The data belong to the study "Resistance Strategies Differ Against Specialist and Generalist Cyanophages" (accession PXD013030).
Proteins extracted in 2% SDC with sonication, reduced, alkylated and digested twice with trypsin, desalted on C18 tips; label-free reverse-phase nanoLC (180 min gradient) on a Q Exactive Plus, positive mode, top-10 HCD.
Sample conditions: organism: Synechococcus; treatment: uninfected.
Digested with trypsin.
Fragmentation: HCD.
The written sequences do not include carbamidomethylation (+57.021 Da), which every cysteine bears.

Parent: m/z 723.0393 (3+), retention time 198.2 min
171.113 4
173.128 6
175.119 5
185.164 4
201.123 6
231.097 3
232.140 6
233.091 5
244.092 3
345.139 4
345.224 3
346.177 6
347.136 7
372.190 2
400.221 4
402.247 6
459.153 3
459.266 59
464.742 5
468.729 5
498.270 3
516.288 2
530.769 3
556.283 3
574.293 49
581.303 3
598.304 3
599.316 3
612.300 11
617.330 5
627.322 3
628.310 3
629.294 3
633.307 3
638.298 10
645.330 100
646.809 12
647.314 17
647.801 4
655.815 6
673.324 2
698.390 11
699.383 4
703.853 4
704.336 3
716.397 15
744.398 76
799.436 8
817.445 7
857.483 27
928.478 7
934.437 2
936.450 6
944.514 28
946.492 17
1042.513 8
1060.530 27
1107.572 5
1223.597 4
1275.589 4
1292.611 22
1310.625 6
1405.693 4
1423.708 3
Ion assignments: y7+ (645.330), y8+ (744.398), y6+ (574.293), y10+ (944.514), y9+ (857.483), b10+ (1060.530), b12-H2O+ (1292.611), b9+ (946.492), b7+ (716.397), b7-H2O+ (698.390), b8-H2O+ (799.436), b10-H2O+ (1042.513), b8+ (817.445), b9-H2O+ (928.478), y2+ (232.140), int. TV (201.123), y4+ (402.247), int. TV-CO (173.128), b3+ (346.177), b12+ (1310.625), b6+ (617.330), y11+ (1107.572), y1+ (175.119), b11+ (1223.597), b13-H2O+ (1405.693), a2+ (171.113), int. TEN (345.139), b6-H2O+ (599.316), int. EN (244.092), y7-H2O+ (627.322), b13+ (1423.708), b5-H2O+ (498.270), y7-NH3+ (628.310), int. TE (231.097), y3+ (345.224), y6-H2O+ (556.283)
What it could be:
  TPFLGTVTENYSLVADGGIGR [98%]
Modifications: none
Precursor error: +0.2 ppm
Intensity explained: 72%
Bond coverage: 15 of 20
Order not shown by the fragments: T1-F3, L4-T6, D16-G17